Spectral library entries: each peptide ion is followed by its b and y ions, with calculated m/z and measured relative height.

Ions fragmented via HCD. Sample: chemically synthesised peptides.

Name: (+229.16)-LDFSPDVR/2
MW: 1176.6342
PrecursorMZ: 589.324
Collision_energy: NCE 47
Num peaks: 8
175.119 56 y(1)
274.187 100 y(2)
343.254 8 b(1)
458.281 27 b(2)
605.350 5 b(3)
692.382 4 b(4)
720.367 3 y(6)
904.461 2 b(6)

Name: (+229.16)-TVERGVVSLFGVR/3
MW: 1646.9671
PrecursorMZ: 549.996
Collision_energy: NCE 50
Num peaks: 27
175.119 100 y(1)
274.187 5 y(2)
331.218 56 b(1)
358.219 12 b(4)^2+
386.729 6 b(5)^2+
430.286 38 b(2)
436.264 10 b(6)^2+
478.277 20 y(4)
485.798 8 b(7)^2+
529.314 27 b(8)^2+
545.330 2 y(10)^2+
559.329 33 b(3)
585.856 4 b(9)^2+
591.361 8 y(5)
659.390 2 b(10)^2+
678.393 29 y(6)
687.901 1 b(11)^2+
715.430 3 b(4)
772.451 2 b(5)
777.462 20 y(7)
871.520 5 b(6)
876.530 6 y(8)
933.552 17 y(9)
970.588 3 b(7)
1057.620 6 b(8)
1170.704 1 b(9)
1218.695 2 y(11)

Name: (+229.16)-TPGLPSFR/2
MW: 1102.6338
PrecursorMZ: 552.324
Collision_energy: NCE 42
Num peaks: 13
175.119 94 y(1)
322.187 12 y(2)
331.218 99 b(1)
387.219 2 y(7)^2+
409.219 4 y(3)
485.292 56 b(3)
506.272 42 y(4)
598.376 70 b(4)
619.356 6 y(5)
676.378 14 y(6)
695.429 3 b(5)
773.430 100 y(7)
782.461 12 b(6)